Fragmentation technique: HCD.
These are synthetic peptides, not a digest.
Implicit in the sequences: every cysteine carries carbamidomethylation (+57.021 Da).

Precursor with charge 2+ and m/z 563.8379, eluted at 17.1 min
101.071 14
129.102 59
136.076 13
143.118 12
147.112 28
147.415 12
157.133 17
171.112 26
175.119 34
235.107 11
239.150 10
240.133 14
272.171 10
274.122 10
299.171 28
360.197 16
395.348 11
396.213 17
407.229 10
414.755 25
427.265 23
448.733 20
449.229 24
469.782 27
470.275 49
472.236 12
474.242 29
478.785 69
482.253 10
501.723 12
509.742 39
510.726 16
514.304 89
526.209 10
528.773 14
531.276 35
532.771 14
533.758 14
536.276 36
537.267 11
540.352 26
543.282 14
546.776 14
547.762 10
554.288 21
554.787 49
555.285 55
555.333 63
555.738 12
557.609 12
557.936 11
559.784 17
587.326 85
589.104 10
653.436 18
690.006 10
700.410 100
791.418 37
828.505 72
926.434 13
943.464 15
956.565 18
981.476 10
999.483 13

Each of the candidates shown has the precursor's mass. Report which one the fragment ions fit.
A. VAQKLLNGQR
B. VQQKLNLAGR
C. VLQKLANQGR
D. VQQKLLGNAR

VAQKLLNGQR (A). Matches among the b and y ions: 15 for A, 2 for B, 5 for C and 3 for D.

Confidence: 99%
Ions assigned: 175.119: y1+, 360.197: y3+, 474.242: y4+, 587.326: y5+, 700.410: y6+, 828.505: y7+, 414.755: y7++, 956.565: y8+, 478.785: y8++, 514.304: y9++, 171.112: b2+, 299.171: b3+, 427.265: b4+, 540.352: b5+, 653.436: b6+, 470.275: y8-NH3++, 143.118: a2+, 101.071: Q immonium